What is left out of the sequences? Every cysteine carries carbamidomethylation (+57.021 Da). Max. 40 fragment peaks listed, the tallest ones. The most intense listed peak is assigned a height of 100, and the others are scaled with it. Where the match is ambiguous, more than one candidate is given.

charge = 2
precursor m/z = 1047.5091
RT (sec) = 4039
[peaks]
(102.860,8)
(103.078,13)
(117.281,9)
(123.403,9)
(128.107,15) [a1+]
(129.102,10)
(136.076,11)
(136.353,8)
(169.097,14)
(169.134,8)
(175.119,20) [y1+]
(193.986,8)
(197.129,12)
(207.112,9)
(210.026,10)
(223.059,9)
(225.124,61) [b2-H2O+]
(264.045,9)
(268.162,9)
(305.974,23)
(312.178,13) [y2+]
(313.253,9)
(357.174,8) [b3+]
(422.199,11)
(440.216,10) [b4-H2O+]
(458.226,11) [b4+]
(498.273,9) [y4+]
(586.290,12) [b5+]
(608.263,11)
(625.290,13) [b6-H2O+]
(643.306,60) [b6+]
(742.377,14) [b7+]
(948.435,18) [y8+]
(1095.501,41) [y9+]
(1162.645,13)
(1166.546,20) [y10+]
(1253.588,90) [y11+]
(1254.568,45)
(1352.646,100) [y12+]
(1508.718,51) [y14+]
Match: [Acetyl]-LSNTQGVVSAFSTMMSVHR (highly likely)
Theoretical neutral mass: 2093.0034 Da
Precursor mass error: +0.1 ppm
Share of listed intensity explained: 68%
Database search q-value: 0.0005
Taxon: Homo sapiens
Observed mass: 2093.004 Da
Stretches of unproven order: L1-N3, S12-M15, S16-V17

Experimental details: In terms of species, the sample is from Homo sapiens. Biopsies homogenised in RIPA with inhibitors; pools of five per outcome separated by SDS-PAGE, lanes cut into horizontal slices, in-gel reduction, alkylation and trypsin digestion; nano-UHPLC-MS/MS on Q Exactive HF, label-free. The sample: run type: fraction series; material: kidney cortex biopsy, pooled; fraction: gel slice 20. Digestion: trypsin. Instrument used: Q Exactive HF.